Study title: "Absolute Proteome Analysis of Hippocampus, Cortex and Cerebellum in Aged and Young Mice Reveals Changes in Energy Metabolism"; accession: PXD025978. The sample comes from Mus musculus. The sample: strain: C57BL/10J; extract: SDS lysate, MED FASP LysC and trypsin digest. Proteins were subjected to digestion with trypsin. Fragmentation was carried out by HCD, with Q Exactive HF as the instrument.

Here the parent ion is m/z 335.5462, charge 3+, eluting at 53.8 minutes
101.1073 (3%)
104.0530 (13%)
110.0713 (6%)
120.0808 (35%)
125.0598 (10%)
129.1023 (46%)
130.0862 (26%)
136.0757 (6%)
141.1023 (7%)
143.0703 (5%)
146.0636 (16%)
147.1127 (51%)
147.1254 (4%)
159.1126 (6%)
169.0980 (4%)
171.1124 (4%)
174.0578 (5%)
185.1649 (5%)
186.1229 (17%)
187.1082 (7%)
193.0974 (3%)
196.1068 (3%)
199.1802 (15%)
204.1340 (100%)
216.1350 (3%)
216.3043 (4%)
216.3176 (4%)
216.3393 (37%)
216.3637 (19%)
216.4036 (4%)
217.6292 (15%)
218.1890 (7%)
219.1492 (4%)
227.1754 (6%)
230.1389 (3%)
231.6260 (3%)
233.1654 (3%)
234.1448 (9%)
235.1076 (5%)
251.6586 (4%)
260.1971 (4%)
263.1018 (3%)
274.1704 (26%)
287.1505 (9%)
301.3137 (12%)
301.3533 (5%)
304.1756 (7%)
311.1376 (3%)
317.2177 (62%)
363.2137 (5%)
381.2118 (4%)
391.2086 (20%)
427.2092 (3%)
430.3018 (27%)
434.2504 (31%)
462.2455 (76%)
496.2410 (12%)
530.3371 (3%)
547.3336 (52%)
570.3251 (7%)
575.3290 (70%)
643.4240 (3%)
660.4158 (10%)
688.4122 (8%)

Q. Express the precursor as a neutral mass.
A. Result 1003.617 Da; calc: (m/z − 1.00728) × 3.

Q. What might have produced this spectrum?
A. FRSALLLGK
Probability: 99%

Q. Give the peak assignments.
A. 147.11 -> y1, 204.13 -> y2, 317.22 -> y3, 159.11 -> y3++, 430.30 -> y4, 304.18 -> b2, 391.21 -> b3, 196.11 -> b3++, 462.25 -> b4, 231.63 -> b4++, 575.33 -> b5, 688.41 -> b6, 129.10 -> y1-H2O, 130.09 -> y1-NH3, 186.12 -> y2-H2O, 187.11 -> y2-NH3, 287.15 -> b2-NH3, 363.21 -> a3, 434.25 -> a4, 547.33 -> a5, 660.42 -> a6, 171.11 -> internal LG, 199.18 -> internal LL-CO, 227.18 -> internal LL, 101.11 -> Imm-K, 120.08 -> Imm-F

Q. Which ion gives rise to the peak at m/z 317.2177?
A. You are looking at y3 at m/z 317.2177, which corresponds to the last 3 residues (LGK), charge 1+.